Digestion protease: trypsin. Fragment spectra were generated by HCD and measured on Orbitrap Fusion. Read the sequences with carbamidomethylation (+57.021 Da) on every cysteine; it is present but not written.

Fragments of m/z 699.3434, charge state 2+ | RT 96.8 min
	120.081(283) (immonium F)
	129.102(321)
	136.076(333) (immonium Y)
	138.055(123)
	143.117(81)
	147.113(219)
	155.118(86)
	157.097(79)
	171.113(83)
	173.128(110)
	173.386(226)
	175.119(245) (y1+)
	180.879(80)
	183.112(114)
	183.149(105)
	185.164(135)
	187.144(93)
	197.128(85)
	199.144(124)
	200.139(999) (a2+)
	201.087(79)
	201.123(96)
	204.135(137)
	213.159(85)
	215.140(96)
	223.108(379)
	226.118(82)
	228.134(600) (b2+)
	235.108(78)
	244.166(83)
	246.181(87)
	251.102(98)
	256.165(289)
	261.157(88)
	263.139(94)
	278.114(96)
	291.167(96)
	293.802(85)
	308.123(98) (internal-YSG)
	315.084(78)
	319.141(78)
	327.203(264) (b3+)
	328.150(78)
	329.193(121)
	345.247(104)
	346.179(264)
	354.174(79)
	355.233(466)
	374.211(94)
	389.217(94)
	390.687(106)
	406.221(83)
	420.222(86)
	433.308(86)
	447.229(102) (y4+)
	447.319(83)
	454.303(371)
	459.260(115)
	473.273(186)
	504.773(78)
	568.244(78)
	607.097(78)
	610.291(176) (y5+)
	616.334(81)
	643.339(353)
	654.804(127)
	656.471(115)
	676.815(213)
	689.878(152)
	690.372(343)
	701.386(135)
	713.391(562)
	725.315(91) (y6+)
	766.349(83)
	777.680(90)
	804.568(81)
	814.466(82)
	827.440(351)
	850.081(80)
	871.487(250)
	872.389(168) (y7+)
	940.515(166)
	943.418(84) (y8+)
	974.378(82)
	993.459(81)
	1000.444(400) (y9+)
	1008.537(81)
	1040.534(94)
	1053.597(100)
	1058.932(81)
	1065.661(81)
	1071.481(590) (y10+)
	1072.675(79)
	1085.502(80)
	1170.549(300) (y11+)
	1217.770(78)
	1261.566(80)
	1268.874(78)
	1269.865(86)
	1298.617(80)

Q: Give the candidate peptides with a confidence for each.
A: NIVAGAFDYSGQR, firm, 99%